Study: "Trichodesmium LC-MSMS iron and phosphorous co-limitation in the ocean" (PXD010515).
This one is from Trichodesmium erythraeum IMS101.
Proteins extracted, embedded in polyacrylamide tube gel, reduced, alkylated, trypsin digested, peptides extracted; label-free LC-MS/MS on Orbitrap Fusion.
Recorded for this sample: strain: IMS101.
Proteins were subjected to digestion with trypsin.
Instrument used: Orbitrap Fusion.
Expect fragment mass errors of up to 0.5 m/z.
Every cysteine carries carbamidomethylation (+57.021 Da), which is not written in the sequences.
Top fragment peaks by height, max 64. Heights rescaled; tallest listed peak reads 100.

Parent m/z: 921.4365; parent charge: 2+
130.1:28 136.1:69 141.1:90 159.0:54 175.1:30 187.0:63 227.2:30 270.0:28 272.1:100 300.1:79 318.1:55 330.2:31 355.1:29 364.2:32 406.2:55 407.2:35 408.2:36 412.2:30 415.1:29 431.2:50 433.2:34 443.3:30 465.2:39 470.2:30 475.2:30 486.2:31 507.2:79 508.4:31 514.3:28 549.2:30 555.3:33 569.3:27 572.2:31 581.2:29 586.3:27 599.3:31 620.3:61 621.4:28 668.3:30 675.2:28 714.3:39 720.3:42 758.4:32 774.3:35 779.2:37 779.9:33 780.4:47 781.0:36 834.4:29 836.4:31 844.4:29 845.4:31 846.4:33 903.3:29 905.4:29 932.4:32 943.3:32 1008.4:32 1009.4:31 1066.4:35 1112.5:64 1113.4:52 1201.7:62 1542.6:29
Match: LWSDDIYDDVLTCVK
Estimated probability: 98%
Modified residues: only the fixed ones | Elemental formula: C82H124N18O28S | Calculated mass: 1840.8553 Da | Mass error: +1.7 ppm | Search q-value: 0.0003 | Protein's organism: Trichodesmium erythraeum | Order not shown by the fragments: L1-W2, S3-I6, D9-V10, C13-K15
Ion assignments:
130.1 → y1-NH3
136.1 → imm. Y
159.0 → imm. W
272.1 → a2
300.1 → b2
406.2 → y3
475.2 → y8^2
507.2 → y4
508.4 → y4 isotope
599.3 → b5-H2O
620.3 → y5
621.4 → y5 isotope
834.4 → y7
1008.4 → b8
1112.5 → y9
1113.4 → y9 isotope
1542.6 → y13